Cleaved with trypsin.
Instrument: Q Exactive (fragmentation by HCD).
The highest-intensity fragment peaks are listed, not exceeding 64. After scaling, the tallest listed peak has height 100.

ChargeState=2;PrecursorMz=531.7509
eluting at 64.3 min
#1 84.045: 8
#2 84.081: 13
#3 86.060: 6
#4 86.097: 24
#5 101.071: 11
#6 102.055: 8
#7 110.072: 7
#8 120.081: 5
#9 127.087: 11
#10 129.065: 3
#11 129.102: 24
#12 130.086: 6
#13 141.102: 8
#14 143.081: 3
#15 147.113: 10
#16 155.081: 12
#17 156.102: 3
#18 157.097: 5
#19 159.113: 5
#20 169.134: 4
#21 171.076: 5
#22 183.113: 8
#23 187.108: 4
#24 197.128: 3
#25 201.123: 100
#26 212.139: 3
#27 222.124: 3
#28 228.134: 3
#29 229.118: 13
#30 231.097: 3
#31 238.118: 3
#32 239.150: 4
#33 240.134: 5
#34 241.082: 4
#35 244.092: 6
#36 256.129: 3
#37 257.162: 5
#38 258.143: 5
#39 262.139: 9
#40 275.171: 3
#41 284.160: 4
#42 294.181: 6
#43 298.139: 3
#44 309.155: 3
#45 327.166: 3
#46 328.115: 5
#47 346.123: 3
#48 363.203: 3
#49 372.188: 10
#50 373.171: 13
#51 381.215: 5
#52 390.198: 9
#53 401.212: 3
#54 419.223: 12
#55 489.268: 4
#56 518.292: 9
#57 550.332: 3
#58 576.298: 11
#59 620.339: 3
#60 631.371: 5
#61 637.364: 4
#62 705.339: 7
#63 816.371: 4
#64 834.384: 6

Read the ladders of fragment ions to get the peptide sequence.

The 2+ precursor at m/z 531.7509 corresponds to a neutral mass of 1061.487 Da.

y ladder, read from the C-terminal end, beginning with water plus a proton (19.018):
y1 147.113: +128.095 = K
y2 262.139: +115.026 = D
y3 390.198: +128.059 = Q
y4 489.268: +99.070 = V
y5 576.298: +87.030 = S
y6 705.339: +129.041 = E
y7 834.384: +129.045 = E
MH+ - last y ion: 228.11 = maybe D + L/I, or E + V, or M + P; order not shown

Combined: [228.11 Da]EESVQDK. These steps give only the mass of each gap.

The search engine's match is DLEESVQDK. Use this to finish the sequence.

Gap 228.11 -> DL (228.111)
Calculated mass 1061.488 Da; observed 1061.487 Da.

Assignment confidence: 99%
Fragment matches:
m/z 84.05: Imm-E-H2O
m/z 84.08: Imm-K-NH3
m/z 86.10: Imm-L/I
m/z 101.07: Imm-Q
m/z 102.06: Imm-E
m/z 129.10: y1-H2O+
m/z 130.09: y1-NH3+
m/z 147.11: y1+
m/z 159.11: SV-CO internal
m/z 187.11: SV internal
m/z 201.12: a2+
m/z 228.13: VQ internal
m/z 229.12: b2+
m/z 244.09: QD internal
m/z 262.14: y2+
m/z 328.12: EES-H2O internal
m/z 346.12: EES internal
m/z 372.19: y3-H2O+
m/z 373.17: y3-NH3+
m/z 390.20: y3+
m/z 489.27: y4+
m/z 576.30: y5+
m/z 705.34: y6+
m/z 816.37: y7-H2O+
m/z 834.38: y7+